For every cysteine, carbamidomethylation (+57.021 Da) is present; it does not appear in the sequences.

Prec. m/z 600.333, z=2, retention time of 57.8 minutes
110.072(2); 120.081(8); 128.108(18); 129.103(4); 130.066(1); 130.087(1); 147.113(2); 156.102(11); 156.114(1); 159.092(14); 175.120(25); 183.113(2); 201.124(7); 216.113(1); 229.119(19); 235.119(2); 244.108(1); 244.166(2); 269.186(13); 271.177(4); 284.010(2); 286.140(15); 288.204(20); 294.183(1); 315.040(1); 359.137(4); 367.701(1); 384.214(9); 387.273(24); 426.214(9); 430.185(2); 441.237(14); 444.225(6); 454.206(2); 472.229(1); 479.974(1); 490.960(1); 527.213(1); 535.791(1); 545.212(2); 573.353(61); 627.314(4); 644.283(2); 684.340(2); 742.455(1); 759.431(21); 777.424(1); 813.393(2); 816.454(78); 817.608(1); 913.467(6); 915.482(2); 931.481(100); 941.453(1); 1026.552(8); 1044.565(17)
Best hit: (ac)-LLDGWWVIR (0.99)
PTMs: acetylation on the N-terminus | Molecular formula: C59H86N14O13 | Calculated mass: 1198.6499 Da | Matched intensity: 89%
Peak assignments: 128.108 [a1], 156.102 [b1], 159.092 [W immonium], 175.120 [y1], 201.124 [int(LD-CO)], 216.113 [int(GW-CO)], 229.119 [int(LD)], 244.108 [int(GW)], 269.186 [b2], 271.177 [y2-NH3], 286.140 [int(LDG)], 288.204 [y2], 359.137 [int(DGW)], 384.214 [b3], 387.273 [y3], 430.185 [int(GWW)], 441.237 [b4], 545.212 [int(DGWW)], 573.353 [y4], 627.314 [b5], 759.431 [y5], 813.393 [b6], 816.454 [y6], 913.467 [y7-H2O], 931.481 [y7], 1026.552 [y8-H2O], 1044.565 [y8]

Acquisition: Taxonomy: Homo sapiens. Proteins were subjected to digestion with trypsin. Fragmented using HCD.